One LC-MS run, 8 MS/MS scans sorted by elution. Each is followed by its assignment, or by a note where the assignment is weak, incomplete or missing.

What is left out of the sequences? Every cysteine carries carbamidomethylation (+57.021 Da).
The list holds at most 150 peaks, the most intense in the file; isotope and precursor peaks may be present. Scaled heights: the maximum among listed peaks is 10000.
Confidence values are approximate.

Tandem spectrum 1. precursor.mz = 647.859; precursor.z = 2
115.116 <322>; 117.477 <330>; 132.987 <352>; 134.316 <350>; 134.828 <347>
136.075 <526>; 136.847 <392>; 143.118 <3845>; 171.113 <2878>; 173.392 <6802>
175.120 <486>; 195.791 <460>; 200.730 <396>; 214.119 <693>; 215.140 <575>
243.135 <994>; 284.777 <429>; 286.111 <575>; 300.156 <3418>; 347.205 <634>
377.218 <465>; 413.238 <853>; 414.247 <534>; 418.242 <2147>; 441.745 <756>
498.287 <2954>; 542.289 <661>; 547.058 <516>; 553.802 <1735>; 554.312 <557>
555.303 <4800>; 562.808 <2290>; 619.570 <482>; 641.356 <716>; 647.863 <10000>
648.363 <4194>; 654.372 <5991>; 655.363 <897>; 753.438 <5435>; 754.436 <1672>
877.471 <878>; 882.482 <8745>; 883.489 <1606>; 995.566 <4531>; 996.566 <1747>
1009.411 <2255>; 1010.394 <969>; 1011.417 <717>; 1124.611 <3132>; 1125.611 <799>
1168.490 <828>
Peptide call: GIELEVVHAATR - confident
Fragment assignments:
175.120,y1
347.205,y3
418.242,y4
555.303,y5
654.372,y6
753.438,y7
377.218,y7^2
882.482,y8
441.745,y8^2
995.566,y9
498.287,y9^2
1124.611,y10
562.808,y10^2
171.113,b2
300.156,b3
413.238,b4
542.289,b5
641.356,b6
877.471,b8
553.802,y10-H2O^2
143.118,a2
647.863,prec^2
215.140,int IE-CO
243.135,int IE
648.363,prec^2 isotope
754.436,y7 isotope
883.489,y8 isotope
996.566,y9 isotope
1125.611,y10 isotope

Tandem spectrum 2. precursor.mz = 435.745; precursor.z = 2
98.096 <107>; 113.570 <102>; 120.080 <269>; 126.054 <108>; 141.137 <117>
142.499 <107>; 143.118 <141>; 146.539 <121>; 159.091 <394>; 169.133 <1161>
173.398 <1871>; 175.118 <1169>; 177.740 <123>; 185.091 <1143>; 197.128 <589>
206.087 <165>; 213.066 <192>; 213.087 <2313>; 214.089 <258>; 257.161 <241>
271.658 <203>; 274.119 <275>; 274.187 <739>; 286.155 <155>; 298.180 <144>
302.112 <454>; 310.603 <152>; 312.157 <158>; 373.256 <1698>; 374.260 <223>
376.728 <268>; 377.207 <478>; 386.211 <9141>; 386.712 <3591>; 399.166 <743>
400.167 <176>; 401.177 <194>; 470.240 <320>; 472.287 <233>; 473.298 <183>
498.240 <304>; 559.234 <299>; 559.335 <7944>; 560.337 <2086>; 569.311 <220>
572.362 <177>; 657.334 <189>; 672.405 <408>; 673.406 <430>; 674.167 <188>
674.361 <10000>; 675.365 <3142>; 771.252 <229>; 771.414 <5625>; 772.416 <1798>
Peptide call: VPDWVVR - confident
Fragment assignments:
175.118,y1
274.187,y2
373.256,y3
559.335,y4
674.361,y5
771.414,y6
386.211,y6^2
197.128,b2
312.157,b3
257.161,y2-NH3
271.658,y4-NH3^2
657.334,y5-NH3
377.207,y6-H2O^2
169.133,a2
185.091,int PD-CO
213.087,int PD
274.119,int DW-CO
286.155,int WV
302.112,int DW
399.166,int PDW
159.091,Imm-W
214.089,int PD isotope
374.260,y3 isotope
386.712,y6^2 isotope
400.167,int PDW isotope
560.337,y4 isotope
675.365,y5 isotope
772.416,y6 isotope

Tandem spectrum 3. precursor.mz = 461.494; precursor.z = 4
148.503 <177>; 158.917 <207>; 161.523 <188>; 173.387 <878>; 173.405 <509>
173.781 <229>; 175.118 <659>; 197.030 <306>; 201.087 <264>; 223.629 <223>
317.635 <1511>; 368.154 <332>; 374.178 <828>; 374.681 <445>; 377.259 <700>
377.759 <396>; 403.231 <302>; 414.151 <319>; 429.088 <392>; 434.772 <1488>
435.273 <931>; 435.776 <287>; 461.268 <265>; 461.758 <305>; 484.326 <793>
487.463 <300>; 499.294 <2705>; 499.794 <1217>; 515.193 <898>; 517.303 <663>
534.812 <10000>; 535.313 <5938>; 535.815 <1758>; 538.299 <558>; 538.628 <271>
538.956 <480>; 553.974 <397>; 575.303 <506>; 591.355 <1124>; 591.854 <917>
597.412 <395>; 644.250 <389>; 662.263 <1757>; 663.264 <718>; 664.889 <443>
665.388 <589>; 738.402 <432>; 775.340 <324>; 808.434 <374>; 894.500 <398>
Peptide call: TEHM[+15.9949]FLAEDRLPIVR - confident
Fragment assignments:
175.118,y1
484.326,y4
597.412,y5
377.259,y6^2
434.772,y7^2
499.294,y8^2
534.812,y9^2
591.355,y10^2
664.889,y11^2
738.402,y12^2
538.299,y13^3
368.154,b3
515.193,b4
662.263,b5
775.340,b6
644.250,b5-H2O
201.087,int AE
377.759,y6^2 isotope
435.273,y7^2 isotope
435.776,y7^2 2nd isotope
499.794,y8^2 isotope
535.313,y9^2 isotope
535.815,y9^2 2nd isotope
538.628,y13^3 isotope
591.854,y10^2 isotope
663.264,b5 isotope
665.388,y11^2 isotope

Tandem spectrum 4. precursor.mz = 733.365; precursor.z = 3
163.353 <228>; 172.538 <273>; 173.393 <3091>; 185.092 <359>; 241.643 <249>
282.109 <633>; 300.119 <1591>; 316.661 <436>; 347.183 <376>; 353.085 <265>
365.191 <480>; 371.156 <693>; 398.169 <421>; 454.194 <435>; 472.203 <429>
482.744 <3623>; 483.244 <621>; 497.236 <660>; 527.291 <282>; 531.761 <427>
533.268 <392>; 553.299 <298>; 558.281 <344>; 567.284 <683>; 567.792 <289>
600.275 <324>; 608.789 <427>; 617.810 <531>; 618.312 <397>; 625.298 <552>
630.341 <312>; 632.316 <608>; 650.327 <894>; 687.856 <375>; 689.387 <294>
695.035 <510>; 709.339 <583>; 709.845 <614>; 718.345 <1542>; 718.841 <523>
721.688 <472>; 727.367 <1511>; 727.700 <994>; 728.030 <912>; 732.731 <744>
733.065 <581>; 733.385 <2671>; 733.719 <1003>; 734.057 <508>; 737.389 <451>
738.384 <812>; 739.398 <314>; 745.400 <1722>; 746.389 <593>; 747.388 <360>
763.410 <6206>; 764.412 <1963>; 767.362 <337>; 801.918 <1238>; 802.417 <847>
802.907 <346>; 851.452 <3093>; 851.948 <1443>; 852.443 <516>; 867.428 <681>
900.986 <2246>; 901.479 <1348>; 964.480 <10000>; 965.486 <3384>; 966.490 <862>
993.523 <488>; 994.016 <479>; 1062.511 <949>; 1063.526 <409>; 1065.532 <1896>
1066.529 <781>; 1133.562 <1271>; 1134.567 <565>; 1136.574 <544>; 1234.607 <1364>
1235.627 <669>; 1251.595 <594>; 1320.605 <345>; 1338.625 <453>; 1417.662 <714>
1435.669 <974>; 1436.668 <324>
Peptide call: HVQPTSLPSDATPELMEFAK - confident
Fragment assignments:
625.298,y5
738.384,y6
867.428,y7
964.480,y8
482.744,y8^2
1065.532,y9
533.268,y9^2
1136.574,y10
1251.595,y11
1338.625,y12
1435.669,y13
718.345,y13^2
365.191,b3
650.327,b6
763.410,b7
1062.511,b10
531.761,b10^2
1133.562,b11
567.284,b11^2
1234.607,b12
617.810,b12^2
1320.605,y12-H2O
1417.662,y13-H2O
709.339,y13-H2O^2
347.183,b3-H2O
632.316,b6-H2O
316.661,b6-H2O^2
745.400,b7-H2O
746.389,b7-NH3
558.281,b11-H2O^2
727.367,prec-H2O^3
185.092,int PS
282.109,int PSD-H2O
300.119,int PSD
371.156,int PSDA
472.203,int PSDAT
483.244,y8^2 isotope
618.312,b12^2 isotope
709.845,y13-H2O^2 isotope
718.841,y13^2 isotope
727.700,prec-H2O^3 isotope
728.030,prec-H2O^3 2nd isotope
747.388,b7-NH3 isotope
764.412,b7 isotope
965.486,y8 isotope
966.490,y8 2nd isotope
1066.529,y9 isotope
1134.567,b11 isotope
1436.668,y13 isotope

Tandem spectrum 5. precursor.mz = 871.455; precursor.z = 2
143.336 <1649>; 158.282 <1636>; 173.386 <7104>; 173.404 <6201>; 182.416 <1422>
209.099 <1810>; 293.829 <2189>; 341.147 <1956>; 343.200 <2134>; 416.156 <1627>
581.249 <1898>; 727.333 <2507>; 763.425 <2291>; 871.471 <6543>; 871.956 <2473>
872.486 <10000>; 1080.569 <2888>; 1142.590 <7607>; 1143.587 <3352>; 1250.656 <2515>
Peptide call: YSLQAVEAISEKEFK - tentative
Fragment assignments:
1080.569,y9
1250.656,y11

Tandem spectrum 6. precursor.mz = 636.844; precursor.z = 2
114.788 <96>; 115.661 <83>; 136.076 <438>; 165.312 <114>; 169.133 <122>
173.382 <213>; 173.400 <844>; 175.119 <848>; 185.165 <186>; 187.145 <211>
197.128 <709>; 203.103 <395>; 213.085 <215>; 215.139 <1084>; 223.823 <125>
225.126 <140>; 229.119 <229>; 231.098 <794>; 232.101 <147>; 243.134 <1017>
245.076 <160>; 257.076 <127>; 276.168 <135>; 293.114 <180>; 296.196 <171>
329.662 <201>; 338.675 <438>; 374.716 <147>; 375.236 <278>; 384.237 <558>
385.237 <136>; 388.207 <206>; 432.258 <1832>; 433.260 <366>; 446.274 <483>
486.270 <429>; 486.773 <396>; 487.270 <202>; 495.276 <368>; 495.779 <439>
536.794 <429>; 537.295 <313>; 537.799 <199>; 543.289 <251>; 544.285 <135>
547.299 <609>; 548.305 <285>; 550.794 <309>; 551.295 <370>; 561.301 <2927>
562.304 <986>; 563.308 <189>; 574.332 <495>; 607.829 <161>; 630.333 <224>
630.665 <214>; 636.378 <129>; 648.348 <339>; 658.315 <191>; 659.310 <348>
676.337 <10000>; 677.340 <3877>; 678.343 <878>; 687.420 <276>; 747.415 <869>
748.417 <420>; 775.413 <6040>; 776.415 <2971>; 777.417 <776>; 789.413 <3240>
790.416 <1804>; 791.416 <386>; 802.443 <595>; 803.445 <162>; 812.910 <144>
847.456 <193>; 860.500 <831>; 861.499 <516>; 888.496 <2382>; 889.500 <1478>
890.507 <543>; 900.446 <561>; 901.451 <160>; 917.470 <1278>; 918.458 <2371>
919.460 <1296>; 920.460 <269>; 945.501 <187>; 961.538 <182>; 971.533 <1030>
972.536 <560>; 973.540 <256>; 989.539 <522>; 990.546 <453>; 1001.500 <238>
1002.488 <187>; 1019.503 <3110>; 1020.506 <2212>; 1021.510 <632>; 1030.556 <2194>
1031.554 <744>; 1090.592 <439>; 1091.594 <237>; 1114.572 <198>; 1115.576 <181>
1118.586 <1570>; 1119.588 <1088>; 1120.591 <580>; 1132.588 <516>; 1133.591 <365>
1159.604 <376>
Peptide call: IELDDLQGLTR - confident
Fragment assignments:
175.119,y1
276.168,y2
446.274,y4
574.332,y5
687.420,y6
802.443,y7
917.470,y8
1030.556,y9
1159.604,y10
243.134,b2
900.446,y8-NH3
225.126,b2-H2O
215.139,a2
803.445,y7 isotope
901.451,y8-NH3 isotope
1031.554,y9 isotope

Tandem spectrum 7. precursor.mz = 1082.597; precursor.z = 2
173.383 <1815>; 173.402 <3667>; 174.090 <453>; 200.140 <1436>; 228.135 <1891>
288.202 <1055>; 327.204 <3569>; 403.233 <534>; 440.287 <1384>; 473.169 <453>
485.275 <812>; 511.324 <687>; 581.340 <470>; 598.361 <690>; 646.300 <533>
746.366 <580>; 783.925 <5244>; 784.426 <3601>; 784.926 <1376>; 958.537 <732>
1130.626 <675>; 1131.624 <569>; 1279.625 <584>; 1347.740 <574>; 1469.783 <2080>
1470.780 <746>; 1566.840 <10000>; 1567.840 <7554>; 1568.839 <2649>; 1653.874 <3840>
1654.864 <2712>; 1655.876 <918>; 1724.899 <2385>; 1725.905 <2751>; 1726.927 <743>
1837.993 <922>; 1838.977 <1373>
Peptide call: NIVIASPPLETALVEVDDIR - confident
Fragment assignments:
288.202,y2
403.233,y3
746.366,y6
1469.783,y13
1566.840,y14
783.925,y14^2
1653.874,y15
1724.899,y16
1837.993,y17
228.135,b2
327.204,b3
440.287,b4
511.324,b5
598.361,b6
200.140,a2
784.426,y14^2 isotope
784.926,y14^2 2nd isotope
1470.780,y13 isotope
1567.840,y14 isotope
1568.839,y14 2nd isotope
1654.864,y15 isotope
1655.876,y15 2nd isotope
1725.905,y16 isotope

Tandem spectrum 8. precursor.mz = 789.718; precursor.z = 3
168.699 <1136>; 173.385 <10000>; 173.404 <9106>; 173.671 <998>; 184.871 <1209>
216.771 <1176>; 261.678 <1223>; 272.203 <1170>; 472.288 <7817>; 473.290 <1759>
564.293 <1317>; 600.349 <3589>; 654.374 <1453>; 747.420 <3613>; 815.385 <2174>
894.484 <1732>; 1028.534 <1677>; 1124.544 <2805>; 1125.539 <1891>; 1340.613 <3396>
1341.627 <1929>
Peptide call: DAISEAVELVSEDDFFQPSLR - fairly confident
Fragment assignments:
472.288,y4
600.349,y5
747.420,y6
894.484,y7
1124.544,y9
1340.613,y11
815.385,b8
473.290,y4 isotope
1125.539,y9 isotope
1341.627,y11 isotope

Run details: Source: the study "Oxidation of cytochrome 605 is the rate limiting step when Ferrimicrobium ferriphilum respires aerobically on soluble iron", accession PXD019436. The sample originates from Ferrimicrobium acidiphilum DSM 19497. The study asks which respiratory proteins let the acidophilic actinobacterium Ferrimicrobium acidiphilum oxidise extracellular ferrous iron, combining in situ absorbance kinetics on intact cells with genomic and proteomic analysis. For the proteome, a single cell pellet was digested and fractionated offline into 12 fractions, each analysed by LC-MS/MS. Recorded for this sample: run type: fraction series; strain: DSM 19497; material: cells; fraction: basic reverse phase fraction 09. The protease here was trypsin. Note that the data were acquired on Orbitrap Fusion with HCD fragmentation.